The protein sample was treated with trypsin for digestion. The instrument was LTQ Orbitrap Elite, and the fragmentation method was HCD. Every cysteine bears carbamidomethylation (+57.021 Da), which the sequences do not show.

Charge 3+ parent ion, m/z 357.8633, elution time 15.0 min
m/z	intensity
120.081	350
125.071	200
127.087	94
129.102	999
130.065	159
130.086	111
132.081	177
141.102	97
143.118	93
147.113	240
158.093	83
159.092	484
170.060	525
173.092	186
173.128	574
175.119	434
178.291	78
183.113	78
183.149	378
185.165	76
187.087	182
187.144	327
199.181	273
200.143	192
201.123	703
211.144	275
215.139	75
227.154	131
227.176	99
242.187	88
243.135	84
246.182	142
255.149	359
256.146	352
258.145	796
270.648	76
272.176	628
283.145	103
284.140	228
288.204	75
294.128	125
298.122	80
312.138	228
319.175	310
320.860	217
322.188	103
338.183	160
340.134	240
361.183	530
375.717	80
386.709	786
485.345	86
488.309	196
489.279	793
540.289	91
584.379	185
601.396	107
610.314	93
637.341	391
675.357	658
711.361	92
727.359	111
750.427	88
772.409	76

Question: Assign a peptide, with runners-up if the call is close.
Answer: {"WIPWKGER": "99%"}

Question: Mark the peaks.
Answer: {"y1-NH3+": 158.093, "imm(W)": 159.092, "y1+": 175.119, "a2+": 272.176, "y5++": 338.183, "y3+": 361.183, "y6++": 386.709, "y4+": 489.279, "y5+": 675.357, "y6+": 772.409}

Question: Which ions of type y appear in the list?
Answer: y1, y3, y4, y5 and y6.